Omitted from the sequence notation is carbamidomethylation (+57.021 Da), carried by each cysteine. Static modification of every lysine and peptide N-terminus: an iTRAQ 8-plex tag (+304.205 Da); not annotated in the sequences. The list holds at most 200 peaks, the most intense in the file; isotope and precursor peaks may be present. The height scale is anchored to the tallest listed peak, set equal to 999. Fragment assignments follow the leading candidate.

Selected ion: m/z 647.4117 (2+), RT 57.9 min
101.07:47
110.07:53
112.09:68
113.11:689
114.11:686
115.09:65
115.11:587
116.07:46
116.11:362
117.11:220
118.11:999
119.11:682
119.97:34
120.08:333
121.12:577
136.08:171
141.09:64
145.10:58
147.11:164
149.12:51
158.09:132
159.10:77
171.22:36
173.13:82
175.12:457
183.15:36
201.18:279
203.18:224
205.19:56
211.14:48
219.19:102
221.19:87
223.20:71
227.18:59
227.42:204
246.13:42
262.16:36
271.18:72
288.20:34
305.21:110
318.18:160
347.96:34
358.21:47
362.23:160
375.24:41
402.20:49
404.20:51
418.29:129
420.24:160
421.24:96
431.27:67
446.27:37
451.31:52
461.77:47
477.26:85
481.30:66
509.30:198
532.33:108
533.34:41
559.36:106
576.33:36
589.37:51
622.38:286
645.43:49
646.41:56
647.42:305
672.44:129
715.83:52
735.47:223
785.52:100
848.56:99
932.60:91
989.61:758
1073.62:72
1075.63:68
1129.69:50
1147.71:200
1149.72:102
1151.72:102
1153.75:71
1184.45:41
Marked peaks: 175.12 y1 +R, 288.20 y2 +L, 375.24 y3 +S, 446.27 y4 +A, 559.36 y5 +L, 672.44 y6 +L, 785.52 y7 +L, 932.60 y8 +F, 362.23 b1 +G, 509.30 b2 +F, 622.38 b3 +L, 735.47 b4 +L, 848.56 b5 +L, 158.09 y1-NH3, 271.18 y2-NH3, 358.21 y3-NH3, 481.30 a2, 112.09 imm R-NH3, 113.11 tag reporter, 114.11 tag reporter, 115.11 tag reporter, 116.11 tag reporter, 117.11 tag reporter, 118.11 tag reporter, 119.11 tag reporter, 121.12 tag reporter
First choice: GFLLLASLR, very high, 99%
Mods: only the fixed ones
Precursor mass error: -2.7 ppm
Explained intensity: 56%
Backbone bonds with an ion: 8 of 8
Protein's organism: Capra hircus
Observed mass: 1292.809 Da
Order taken from the database: none

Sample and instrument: organism=Capra hircus. The proteins underwent trypsin digestion. The instrument in this experiment was Q Exactive HF.